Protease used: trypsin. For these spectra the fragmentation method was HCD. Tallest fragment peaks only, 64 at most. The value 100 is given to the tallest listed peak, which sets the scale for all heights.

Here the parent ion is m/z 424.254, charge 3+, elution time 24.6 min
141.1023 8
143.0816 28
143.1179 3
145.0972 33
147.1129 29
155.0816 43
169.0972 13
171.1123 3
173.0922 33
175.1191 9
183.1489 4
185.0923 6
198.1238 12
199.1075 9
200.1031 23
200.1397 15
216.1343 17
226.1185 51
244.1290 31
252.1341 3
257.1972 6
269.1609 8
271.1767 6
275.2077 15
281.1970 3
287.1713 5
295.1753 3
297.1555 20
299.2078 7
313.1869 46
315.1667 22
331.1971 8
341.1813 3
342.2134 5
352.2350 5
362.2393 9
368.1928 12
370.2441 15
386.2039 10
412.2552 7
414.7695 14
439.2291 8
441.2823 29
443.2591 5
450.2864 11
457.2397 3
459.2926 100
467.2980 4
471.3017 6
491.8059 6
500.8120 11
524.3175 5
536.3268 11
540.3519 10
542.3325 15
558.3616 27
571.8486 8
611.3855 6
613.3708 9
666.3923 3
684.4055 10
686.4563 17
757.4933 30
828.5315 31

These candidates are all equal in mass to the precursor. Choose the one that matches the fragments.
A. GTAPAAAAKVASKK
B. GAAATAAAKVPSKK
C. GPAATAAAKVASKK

B. b and y ions with a match: 3 for A, 14 for B and 6 for C.

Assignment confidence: very high, 99%
Matched peaks: 143.08 int AA | 145.10 int AT-CO | 147.11 y1 | 155.08 int AT-H2O | 173.09 int AT | 185.09 int PS | 198.12 int SK-H2O | 200.10 b3 | 200.14 int AK | 216.13 int SK | 226.12 int AAT-H2O | 244.13 int AAT | 257.20 y2-H2O | 271.18 int AAK | 275.21 y2 | 295.18 int PSK-H2O | 299.21 int AKV | 313.19 int PSK | 315.17 int AAAT | 342.21 int AAAK | 362.24 y3 | 370.24 y7-H2O^2 | 412.26 int KVPS | 414.77 y8^2 | 441.28 y4-H2O | 450.29 y9^2 | 459.29 y4 | 491.81 y10-H2O^2 | 500.81 y10^2 | 536.33 y11^2 | 540.35 y5-H2O | 558.36 y5 | 571.85 y12^2 | 686.46 y6 | 757.49 y7 | 828.53 y8